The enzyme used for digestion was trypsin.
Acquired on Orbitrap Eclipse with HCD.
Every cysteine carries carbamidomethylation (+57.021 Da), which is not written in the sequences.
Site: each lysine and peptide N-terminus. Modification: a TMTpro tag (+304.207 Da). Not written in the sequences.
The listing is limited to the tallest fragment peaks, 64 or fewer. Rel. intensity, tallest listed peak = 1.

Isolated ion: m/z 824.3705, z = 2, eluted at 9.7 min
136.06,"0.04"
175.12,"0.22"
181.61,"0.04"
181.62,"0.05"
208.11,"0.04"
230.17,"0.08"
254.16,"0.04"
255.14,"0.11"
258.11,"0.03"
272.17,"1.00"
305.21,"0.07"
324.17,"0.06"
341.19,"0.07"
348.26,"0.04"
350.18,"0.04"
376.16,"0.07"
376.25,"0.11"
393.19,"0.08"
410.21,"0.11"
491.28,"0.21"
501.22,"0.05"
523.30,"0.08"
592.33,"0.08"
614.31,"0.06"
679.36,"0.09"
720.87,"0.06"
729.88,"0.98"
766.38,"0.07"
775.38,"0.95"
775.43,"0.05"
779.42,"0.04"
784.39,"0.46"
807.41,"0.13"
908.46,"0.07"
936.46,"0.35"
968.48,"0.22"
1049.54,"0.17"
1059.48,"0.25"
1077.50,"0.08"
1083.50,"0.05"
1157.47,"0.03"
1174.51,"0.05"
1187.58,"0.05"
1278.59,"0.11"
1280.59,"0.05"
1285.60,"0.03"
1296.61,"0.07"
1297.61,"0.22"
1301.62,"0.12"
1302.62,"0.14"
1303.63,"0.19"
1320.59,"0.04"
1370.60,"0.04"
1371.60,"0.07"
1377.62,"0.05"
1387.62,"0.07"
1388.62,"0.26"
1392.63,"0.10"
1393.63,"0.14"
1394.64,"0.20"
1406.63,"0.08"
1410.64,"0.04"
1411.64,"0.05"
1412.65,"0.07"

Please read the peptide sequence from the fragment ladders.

The neutral mass calculated from the precursor m/z 824.3705 and charge 2+ is 1646.726 Da.

Series: y; read from: C-terminus; start: water plus a proton (19.018):
y1 175.12: +156.10 = R
y2 272.17: +97.05 = P
y(n) 1157.47: +885.30 = an unread stretch
What is left from the last y ion to MH+: 490.26 = perhaps A + D, or E + G, after taking off the terminal +304.21 (order unknown)

With a proton (1.007) as the starting point, the b ladder from the N-terminus reads:
b1 376.25: +375.24 = A with the terminal +304.21
b2 491.28: +115.03 = D
b3 592.33: +101.05 = T
b4 679.36: +87.03 = S
b5 807.41: +128.05 = Q
b6 936.46: +129.05 = E
b7 1049.54: +113.08 = L/I

Across the two ladders, b 1049.54 to the complement of y 272.17: 327.03 = an unread stretch

These singly charged ions give only part of the sequence: ADTSQEL<327.03>PR. L stands for leucine or isoleucine, which have the same mass.

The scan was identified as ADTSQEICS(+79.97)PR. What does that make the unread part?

327.03 Da is C(+57.02)S(+79.97), whose residues add up to 327.029.
Whole peptide: calculated 1646.730 Da, measured 1646.726.

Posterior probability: 99%
Fragment assignments:
y1: 175.12
y2-H2O: 254.16
y2-NH3: 255.14
internal-QE: 258.11
y2: 272.17
cleaved tag: 305.21
y3-H3PO4: 341.19
a1: 348.26
b1: 376.25
b2: 491.28
y4-H3PO4: 501.22
b3: 592.33
y5-H3PO4: 614.31
b4: 679.36
precursor-H3PO4 2+: 775.38
a5: 779.42
b5: 807.41
a6: 908.46
b6: 936.46
b7: 1049.54
y9-H3PO4: 1059.48
y9: 1157.47
y10-H3PO4: 1174.51
b9-H3PO4: 1278.59